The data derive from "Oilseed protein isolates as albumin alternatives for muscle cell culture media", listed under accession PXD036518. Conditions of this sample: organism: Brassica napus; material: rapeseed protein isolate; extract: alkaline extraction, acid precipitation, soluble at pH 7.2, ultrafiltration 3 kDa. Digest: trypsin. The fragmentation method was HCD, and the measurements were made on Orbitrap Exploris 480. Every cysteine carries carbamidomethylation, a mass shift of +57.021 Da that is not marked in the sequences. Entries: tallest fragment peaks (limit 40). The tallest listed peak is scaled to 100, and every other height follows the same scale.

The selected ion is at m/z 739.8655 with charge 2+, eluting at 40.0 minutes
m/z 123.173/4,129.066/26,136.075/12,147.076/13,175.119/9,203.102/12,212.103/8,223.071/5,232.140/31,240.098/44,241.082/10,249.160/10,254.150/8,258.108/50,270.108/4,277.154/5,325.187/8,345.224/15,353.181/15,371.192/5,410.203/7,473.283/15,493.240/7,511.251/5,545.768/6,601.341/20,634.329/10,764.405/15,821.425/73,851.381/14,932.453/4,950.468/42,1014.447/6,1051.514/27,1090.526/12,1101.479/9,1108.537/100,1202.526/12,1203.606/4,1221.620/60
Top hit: EQLGTEGYQQIGR [99%]
Modified residues: none
Molecular formula: C62H99N19O23
Precursor mass error: +0.2 ppm
Intensity explained: 78%
Protein match: Uncharacterized protein (HID58_017262, A0ABQ8D6L0)
Position in protein: 49-61
Stretches of unproven order: E1-Q2
Assignments: 136.075 (Imm-Y) | 175.119 (y1) | 232.140 (y2) | 240.098 (b2-H2O) | 241.082 (b2-NH3) | 258.108 (b2) | 345.224 (y3) | 353.181 (b3-H2O) | 371.192 (b3) | 410.203 (b4-H2O) | 473.283 (y4) | 511.251 (b5-H2O) | 545.768 (y10-H2O^2+) | 601.341 (y5) | 764.405 (y6) | 821.425 (y7) | 932.453 (y8-H2O) | 950.468 (y8) | 1051.514 (y9) | 1090.526 (y10-H2O) | 1108.537 (y10) | 1203.606 (y11-H2O) | 1221.620 (y11)
Likely interfering peptide: LYTSYGCPYAQR/2 at m/z 739.84, with 277.154 (b2) | 634.329 (y5) | 851.381 (y7) | 1014.447 (y8) | 1101.479 (y9) | 1202.526 (y10)